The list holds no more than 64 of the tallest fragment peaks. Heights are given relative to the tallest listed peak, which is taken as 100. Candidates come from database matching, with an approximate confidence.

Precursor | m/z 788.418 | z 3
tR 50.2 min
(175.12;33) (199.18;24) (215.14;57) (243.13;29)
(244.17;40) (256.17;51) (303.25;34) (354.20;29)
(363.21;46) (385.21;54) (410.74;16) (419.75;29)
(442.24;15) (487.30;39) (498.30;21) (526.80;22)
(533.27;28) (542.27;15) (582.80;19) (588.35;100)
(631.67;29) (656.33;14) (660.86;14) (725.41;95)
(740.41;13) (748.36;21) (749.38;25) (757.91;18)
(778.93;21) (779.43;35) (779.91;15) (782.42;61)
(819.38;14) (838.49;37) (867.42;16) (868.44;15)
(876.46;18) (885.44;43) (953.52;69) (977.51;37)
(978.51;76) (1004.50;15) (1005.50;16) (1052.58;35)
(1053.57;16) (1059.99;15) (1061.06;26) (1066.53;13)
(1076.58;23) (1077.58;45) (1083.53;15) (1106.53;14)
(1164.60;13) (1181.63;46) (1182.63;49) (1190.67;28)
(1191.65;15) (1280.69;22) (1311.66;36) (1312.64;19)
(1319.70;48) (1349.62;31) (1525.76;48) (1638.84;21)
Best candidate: EILDSRGNPTVEVDLHTAK[Propionyl]GR (prob. 90%)
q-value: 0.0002; Protein's organism: Homo sapiens; Measured neutral mass: 2362.232 Da
Fragment annotation: 175.12 -> y1, 215.14 -> a2, 243.13 -> b2, 256.17 -> int. AK[Propionyl], 354.20 -> y6-H2O++, 363.21 -> y6++, 410.74 -> y7-H2O++, 419.75 -> y7++, 487.30 -> y4, 526.80 -> y9++, 533.27 -> b10-H2O++, 542.27 -> b10++, 582.80 -> b11-H2O++, 588.35 -> y5, 656.33 -> b12++, 725.41 -> y6, 782.42 -> precursor-H2O+++, 838.49 -> y7, 867.42 -> b8-H2O, 885.44 -> b8, 953.52 -> y8, 1004.50 -> y18++, 1052.58 -> y9, 1061.06 -> y19++, 1066.53 -> b10-NH3, 1083.53 -> b10, 1164.60 -> b11-H2O, 1181.63 -> y10, 1182.63 -> b11, 1280.69 -> y11, 1311.66 -> b12, 1525.76 -> b14, 1638.84 -> b15

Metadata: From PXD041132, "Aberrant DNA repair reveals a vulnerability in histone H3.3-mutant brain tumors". Sample: Homo sapiens. Conditions of this sample: strain: U2OS; material: cells (histone gel bands from total extract). The proteins had been digested by trypsin. Precursors were fragmented using HCD; instrument: Q Exactive HF.